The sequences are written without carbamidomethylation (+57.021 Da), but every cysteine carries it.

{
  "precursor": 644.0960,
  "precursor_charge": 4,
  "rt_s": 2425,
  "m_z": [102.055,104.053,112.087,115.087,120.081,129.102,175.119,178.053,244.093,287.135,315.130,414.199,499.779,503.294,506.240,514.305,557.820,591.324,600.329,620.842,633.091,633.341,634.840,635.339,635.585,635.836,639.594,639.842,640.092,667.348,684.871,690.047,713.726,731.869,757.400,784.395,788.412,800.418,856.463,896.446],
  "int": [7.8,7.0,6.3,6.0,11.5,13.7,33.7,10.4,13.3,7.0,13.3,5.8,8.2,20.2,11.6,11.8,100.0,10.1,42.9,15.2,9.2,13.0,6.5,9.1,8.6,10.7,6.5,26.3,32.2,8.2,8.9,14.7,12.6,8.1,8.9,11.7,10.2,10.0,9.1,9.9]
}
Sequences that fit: {"KRRAAAQSELEQVRTTLEAMER": "90%"}
Mods: none
Mass error: +1.8 ppm
Share of listed intensity explained: 43%
Bonds covered: 9 of 21
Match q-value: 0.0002
Observed mass: 2572.355 Da
Fragment ions: imm(E) 102.055, imm(M) 104.053, imm(R-17) 112.087, y1 175.119, y2-17 287.135, b9^2 499.779, y4 506.240, b11^2 620.842, precursor-18^4 639.594, precursor-17^4 639.842, precursor-17^4 13C 640.092, y11^2 667.348, b12^2 684.871, b18^3 690.047, b19^3 713.726, y12^2 731.869, b20^3 757.400, y13^2 788.412, b21^3 800.418, y15^2 896.446

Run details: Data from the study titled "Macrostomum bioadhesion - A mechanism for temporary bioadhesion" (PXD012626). Source species: Macrostomum lignano. Sample details: strain: DV1; material: tail tissue; extract: deglycosylated. The protease used was Lys-N. Which instrument and fragmentation? Q Exactive and HCD.